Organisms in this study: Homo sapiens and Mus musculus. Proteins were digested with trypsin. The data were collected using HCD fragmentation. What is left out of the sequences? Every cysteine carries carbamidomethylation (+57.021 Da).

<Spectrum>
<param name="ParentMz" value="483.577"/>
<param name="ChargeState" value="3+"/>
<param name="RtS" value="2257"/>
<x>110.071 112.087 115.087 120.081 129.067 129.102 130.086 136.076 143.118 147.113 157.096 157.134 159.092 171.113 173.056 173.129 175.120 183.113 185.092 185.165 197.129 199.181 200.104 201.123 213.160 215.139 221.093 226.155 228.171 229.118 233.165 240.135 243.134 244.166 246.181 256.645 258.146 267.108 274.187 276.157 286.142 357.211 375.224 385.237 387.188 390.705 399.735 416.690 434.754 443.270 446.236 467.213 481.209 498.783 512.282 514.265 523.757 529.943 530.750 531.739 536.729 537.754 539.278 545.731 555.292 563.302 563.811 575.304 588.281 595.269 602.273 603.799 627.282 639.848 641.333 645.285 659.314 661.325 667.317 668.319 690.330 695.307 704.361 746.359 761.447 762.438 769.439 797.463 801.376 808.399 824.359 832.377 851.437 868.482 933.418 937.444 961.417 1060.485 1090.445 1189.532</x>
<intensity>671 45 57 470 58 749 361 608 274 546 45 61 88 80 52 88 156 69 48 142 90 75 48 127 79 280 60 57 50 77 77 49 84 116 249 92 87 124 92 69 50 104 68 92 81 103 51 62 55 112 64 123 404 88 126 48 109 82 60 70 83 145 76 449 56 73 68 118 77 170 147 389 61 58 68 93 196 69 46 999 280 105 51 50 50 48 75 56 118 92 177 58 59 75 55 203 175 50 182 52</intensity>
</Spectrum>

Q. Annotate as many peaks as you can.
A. 147.113 (y1) | 246.181 (y2) | 375.224 (y3) | 512.282 (y4) | 256.645 (y4++) | 603.799 (y9++) | 668.319 (y10++) | 243.134 (b2) | 514.265 (b4) | 661.325 (b5) | 808.399 (b6) | 937.444 (b7) | 537.754 (b8++) | 602.273 (b9++) | 129.102 (y1-H2O) | 130.086 (y1-NH3) | 228.171 (y2-H2O) | 357.211 (y3-H2O) | 659.314 (y10-H2O++) | 215.139 (a2) | 110.071 (Imm-H) | 112.087 (Imm-R-NH3) | 120.081 (Imm-F)

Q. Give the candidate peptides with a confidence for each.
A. LEDRFFEHEVK
Conf.: 99%
Could also be: none

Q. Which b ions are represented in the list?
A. b2, b4, b5, b6, b7, b8 and b9.

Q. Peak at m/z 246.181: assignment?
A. The peak at m/z 246.181 comes from y2, that is, the last 2 residues (VK), charge 1+.

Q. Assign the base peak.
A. The peak at m/z 668.319 is the ion y10++, which here means the last 10 residues (EDRFFEHEVK), charge 2+.

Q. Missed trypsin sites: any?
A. The enzyme failed to cut after R4, giving a count of 1.